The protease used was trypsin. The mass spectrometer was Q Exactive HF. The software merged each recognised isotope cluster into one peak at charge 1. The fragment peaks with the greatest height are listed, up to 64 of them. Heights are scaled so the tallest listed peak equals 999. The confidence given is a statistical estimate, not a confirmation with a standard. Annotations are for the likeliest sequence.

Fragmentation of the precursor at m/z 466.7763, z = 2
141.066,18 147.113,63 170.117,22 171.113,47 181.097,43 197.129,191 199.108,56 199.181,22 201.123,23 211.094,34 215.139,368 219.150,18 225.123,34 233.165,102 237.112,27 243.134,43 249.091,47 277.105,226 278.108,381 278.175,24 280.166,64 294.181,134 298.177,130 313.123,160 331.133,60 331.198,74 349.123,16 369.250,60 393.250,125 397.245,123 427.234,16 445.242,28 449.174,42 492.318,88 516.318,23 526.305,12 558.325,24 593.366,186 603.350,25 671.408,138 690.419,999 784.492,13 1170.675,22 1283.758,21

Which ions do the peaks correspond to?
m/z 147.113: y1 +K
m/z 294.181: y2 +F
m/z 393.250: y3 +V
m/z 492.318: y4 +V
m/z 593.366: y5 +T
m/z 690.419: y6 +P
m/z 243.134: b2 +EL
m/z 225.123: b2-18
m/z 215.139: a2
m/z 171.113: internal PT-28
m/z 181.097: internal PT-18
m/z 199.108: internal PT
m/z 201.123: internal TV
m/z 280.166: internal PTV-18
m/z 298.177: internal PTV
m/z 397.245: internal PTVV

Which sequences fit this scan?
ELPTVVFK (very high)